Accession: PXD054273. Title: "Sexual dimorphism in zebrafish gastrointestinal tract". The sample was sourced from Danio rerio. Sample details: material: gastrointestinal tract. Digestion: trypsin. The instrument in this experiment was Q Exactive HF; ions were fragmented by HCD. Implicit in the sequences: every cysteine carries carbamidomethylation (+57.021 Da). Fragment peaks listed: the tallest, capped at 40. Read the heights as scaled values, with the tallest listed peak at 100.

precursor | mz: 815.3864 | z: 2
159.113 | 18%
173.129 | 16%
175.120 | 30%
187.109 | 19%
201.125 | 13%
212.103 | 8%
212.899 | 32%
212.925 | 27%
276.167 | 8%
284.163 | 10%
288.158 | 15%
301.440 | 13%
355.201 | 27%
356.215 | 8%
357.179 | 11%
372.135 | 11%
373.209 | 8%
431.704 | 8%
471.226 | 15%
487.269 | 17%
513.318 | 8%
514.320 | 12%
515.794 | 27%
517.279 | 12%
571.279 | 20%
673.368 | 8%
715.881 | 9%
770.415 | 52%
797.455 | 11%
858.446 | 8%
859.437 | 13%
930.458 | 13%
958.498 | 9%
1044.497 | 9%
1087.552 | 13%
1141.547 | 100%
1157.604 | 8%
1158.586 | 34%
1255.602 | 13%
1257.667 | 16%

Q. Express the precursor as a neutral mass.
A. 1628.758 Da, calculated as (m/z − 1.00728) × 2.

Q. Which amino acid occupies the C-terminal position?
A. Arginine, symbol R.

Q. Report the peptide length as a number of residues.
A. It has 15 residues.

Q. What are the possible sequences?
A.
- SVTSNPNCPGVDLNR, probability 0.99

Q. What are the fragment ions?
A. 175.120 is y1, 517.279 is y4, 673.368 is y6, 770.415 is y7, 930.458 is y8, 1044.497 is y9, 1141.547 is y10, 571.279 is y10(2+), 1255.602 is y11, 187.109 is b2, 288.158 is b3, 357.179 is b4-H2O, 471.226 is b5-H2O, 159.113 is a2, 212.103 is internal NP, 372.135 is internal PNC
Probably mixed in: SITAVAEVNEKPNTR/2 at m/z 814.93, with 201.125 is b2, 276.167 is y2, 373.209 is b4, 487.269 is y4, 858.446 is y7, 1157.604 is y10